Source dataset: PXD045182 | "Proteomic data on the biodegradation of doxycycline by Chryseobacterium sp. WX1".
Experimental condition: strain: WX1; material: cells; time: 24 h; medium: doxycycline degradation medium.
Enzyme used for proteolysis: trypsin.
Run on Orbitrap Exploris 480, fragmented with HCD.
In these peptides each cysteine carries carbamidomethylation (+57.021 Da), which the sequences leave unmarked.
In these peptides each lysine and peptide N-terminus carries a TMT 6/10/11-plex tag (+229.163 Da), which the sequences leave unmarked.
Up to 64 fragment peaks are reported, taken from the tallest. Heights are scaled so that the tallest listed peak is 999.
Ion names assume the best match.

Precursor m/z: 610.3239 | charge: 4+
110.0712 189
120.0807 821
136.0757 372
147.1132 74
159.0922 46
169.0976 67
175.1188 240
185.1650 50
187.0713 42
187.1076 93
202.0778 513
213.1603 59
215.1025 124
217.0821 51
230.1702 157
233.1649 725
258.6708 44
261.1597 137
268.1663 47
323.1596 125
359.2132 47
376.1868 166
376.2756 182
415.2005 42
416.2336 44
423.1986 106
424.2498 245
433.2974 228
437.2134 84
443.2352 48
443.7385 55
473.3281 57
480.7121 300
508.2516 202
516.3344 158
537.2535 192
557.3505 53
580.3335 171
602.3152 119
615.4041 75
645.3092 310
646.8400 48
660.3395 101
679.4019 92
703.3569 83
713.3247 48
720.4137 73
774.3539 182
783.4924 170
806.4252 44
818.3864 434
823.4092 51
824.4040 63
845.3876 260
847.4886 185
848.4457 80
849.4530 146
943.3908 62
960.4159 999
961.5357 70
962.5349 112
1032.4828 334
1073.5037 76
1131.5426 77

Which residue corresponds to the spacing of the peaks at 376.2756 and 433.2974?
The step is 57.0218; glycine (G) has residue mass 57.0215 and matches it.

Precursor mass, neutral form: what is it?
The expression (m/z − 1.00728) × 4 evaluates to 2437.266 Da.

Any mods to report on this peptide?
Yes, it carries oxidation on M12 and oxidation on M16.

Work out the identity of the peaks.
- 376.2756: y1
- 433.2974: y2
- 580.3335: y3
- 679.4019: y4
- 847.4886: y6
- 424.2498: y6++
- 359.2132: b1
- 416.2336: b2
- 602.3152: b3
- 703.3569: b4
- 818.3864: b5
- 1032.4828: b7
- 1131.5426: b8
- 516.3344: y3-CH4SO
- 615.4041: y4-CH4SO
- 783.4924: y6-CH4SO
- 268.1663: internal-PAV
- 415.2005: internal-M[+15.9949]PAV
- 159.0922: imm. W
- 230.1702: tag ion

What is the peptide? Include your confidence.
EGWTDVDVIVTM[+15.9949]PAVM[+15.9949]GK - 99%

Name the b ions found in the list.
b1, b2, b3, b4, b5, b7 and b8.

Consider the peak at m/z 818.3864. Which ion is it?
The peak at m/z 818.3864 belongs to b5, i.e. the first 5 residues (EGWTD), charge 1+.

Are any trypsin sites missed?
The peptide contains none.